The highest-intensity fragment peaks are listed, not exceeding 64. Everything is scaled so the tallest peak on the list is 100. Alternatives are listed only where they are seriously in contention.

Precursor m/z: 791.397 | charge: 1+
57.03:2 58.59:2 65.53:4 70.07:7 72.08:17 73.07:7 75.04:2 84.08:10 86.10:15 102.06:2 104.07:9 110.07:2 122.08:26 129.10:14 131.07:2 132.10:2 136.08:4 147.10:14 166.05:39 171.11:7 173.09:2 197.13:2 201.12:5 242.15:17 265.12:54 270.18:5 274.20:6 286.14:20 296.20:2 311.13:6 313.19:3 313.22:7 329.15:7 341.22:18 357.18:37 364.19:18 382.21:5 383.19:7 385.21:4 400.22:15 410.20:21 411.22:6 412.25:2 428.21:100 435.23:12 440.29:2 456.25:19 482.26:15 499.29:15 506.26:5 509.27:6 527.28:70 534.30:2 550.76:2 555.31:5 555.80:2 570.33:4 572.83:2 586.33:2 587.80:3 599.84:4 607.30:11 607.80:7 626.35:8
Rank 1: ADVAAVVM(ox)
P(correct): 0.99
Modified residues: oxidation on M8; Bond coverage: 5 of 7; Taxon: Homo sapiens; Neutral mass: 790.390 Da; Order taken from the database: A1-V3
Annotation:
y1 166.05
y2 265.12
y3 364.19
y4 435.23
y5 506.26
b3 286.14
b4 357.18
b5 428.21
b6 527.28
b7 626.35
y1-CH4SO 102.06
y2-CH4SO 201.12
b5-H2O 410.20
b6-H2O 509.27
a5 400.22
a6 499.29
internal VA 171.11
internal VAA 242.15
internal AVV 270.18
internal VAAV 341.22
imm. V 72.08

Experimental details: This one is from Homo sapiens. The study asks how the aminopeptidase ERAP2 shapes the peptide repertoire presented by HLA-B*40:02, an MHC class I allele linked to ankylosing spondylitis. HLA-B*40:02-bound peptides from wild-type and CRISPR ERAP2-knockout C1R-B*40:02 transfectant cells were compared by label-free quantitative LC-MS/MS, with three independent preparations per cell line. The sample: strain: HMy2.C1R transfected with HLA-B*40:02; material: B lymphoblastoid cells; extract: HLA class I-bound peptides (W6/32 immunoaffinity, acid elution). The peptides went into the measurement without being digested by a protease. Setup: Q Exactive, HCD.